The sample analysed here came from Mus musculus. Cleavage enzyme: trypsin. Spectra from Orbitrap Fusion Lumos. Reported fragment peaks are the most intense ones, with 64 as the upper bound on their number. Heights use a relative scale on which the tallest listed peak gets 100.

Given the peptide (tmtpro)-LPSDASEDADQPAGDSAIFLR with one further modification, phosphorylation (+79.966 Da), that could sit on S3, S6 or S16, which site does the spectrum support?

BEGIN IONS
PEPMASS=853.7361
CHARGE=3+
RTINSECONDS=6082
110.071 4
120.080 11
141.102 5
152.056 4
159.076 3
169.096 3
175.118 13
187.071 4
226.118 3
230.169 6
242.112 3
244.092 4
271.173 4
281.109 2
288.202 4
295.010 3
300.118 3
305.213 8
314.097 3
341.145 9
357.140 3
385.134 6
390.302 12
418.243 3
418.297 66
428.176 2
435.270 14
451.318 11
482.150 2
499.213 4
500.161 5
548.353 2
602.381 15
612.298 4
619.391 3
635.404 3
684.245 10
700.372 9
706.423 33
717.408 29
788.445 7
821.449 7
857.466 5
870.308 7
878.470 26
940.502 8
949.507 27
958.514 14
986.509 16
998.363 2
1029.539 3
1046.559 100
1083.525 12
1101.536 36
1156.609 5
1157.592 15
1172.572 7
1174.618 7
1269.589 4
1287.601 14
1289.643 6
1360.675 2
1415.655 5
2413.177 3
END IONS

The modification is placed on S6, which gives (tmtpro)-LPSDAS(ph)EDADQPAGDSAIFLR. When tested against b3 at 602.381, b4 at 717.408 and b5 at 788.445, the placement at S6 holds and the placement at S3 does not. It is S6, and not S16, that fits y6 at 706.423, y9 at 949.507 and y10 at 1046.559.

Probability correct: 99%
Identified fragments: y1 +R (175.12) | y2 +L (288.20) | y3 +F (435.27) | y4 +I (548.35) | y5 +A (619.39) | y6 +S (706.42) | y7 +D (821.45) | y8 +G (878.47) | y9 +A (949.51) | y10 +P (1046.56) | y11 +Q (1174.62) | y12 +D (1289.64) | y13 +A (1360.68) | b1 +(tmtpro)-L (418.30) | b3 +PS (602.38) | b4 +D (717.41) | b5 +A (788.45) | y2-NH3 (271.17) | y3-NH3 (418.24) | y10-NH3 (1029.54) | y11-H2O (1156.61) | y11-NH3 (1157.59) | b6-H3PO4 (857.47) | b7-H3PO4 (986.51) | b8-H3PO4 (1101.54) | b9-H3PO4 (1172.57) | b10-H3PO4 (1287.60) | b11-H3PO4 (1415.66) | a1 (390.30) | int PA-CO (141.10) | int SA (159.08) | int PA (169.10) | int DA (187.07) | int QP (226.12) | int DQ (244.09) | int PSD (300.12) | int DQP (341.15) | int PAGDS (428.18) | int PAGDSA (499.21) | imm. F (120.08) | intact tag (305.21)